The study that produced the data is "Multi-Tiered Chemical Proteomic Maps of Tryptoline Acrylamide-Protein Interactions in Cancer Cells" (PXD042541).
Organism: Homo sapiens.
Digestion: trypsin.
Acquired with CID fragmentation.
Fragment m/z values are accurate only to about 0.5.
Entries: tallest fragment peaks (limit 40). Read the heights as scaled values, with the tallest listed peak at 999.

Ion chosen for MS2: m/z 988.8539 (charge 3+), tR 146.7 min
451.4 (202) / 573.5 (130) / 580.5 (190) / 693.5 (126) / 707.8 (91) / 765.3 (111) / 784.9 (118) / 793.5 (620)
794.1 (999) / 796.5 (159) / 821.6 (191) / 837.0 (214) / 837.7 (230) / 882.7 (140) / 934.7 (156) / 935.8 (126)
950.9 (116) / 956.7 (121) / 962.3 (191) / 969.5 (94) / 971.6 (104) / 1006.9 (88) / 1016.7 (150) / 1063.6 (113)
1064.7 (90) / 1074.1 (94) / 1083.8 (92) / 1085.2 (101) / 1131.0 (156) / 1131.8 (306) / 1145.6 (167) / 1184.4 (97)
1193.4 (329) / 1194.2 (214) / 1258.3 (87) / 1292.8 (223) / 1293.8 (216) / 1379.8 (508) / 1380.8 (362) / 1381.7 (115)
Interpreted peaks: [(451.4, "y1 +K(tmtpro)"), (580.5, "y2 +E"), (693.5, "y3 +L"), (821.6, "y4 +Q"), (934.7, "y5 +I"), (793.5, "y12++"), (837.0, "y13++ +S"), (1085.2, "y17++"), (796.5, "b4"), (1145.6, "b7 +GYE"), (1292.8, "b8 +F"), (1379.8, "b9 +S"), (1193.4, "b19++"), (1063.6, "b17-H2O++"), (1016.7, "y6-NH3 or b6"), (1293.8, "b8 iso1"), (1380.8, "b9 iso1")]
Rank 1: (tmtpro)-C(cam)FAIGYEFSPGPDEGVIQLEK(tmtpro)
Est. probability: 99%
Modified residues: a TMTpro tag on the N-terminus, carbamidomethylation on C1 and a TMTpro tag on K21
Formula: C123[13C]14H208N26[15N]4O40S
Explained intensity: 51%
Bond coverage: 9 of 20
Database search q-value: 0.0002
Source protein: E3 ubiquitin-protein ligase MYCBP2 (MYCBP2, O75592)
Location: 2140-2160
Taxon: Homo sapiens
Precursor neutral mass: 2963.540 Da